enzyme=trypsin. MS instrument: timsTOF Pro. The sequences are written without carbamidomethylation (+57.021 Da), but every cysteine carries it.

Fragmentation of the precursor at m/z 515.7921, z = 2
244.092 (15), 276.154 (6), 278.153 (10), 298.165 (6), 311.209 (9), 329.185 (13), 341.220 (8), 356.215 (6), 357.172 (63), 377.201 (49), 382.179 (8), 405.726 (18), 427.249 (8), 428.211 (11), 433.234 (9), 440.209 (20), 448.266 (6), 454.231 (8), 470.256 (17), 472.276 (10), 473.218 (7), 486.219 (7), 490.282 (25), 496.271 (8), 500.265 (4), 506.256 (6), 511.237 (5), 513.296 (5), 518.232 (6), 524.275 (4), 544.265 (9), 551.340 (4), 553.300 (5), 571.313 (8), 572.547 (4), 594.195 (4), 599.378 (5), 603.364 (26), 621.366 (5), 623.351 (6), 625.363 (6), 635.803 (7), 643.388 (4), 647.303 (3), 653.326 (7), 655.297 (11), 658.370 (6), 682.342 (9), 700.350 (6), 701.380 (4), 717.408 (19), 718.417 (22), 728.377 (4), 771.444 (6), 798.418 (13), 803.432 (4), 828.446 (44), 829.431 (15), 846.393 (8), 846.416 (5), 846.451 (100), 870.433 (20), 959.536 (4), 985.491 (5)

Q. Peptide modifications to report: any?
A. None to report.

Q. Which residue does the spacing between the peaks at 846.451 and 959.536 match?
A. The gap equals 113.085 and corresponds to leucine or isoleucine (L/I), which has a residue mass of 113.084.

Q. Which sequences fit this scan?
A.
1. ALENILTEK - 99%

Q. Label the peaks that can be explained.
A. 276.154 -> y2, 377.201 -> y3, 490.282 -> y4, 603.364 -> y5, 717.408 -> y6, 846.451 -> y7, 959.536 -> y8, 428.211 -> b4, 472.276 -> y4-H2O, 828.446 -> y7-H2O, 829.431 -> y7-NH3, 357.172 -> LEN internal, 470.256 -> LENI internal

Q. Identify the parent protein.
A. Vacuolar protein-sorting-associated protein 36 (VPS36, Q06696), residues 275 to 283.

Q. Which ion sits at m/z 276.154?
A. The ion observed at m/z 276.154 is y2. It represents the last 2 residues (EK), charge 1+.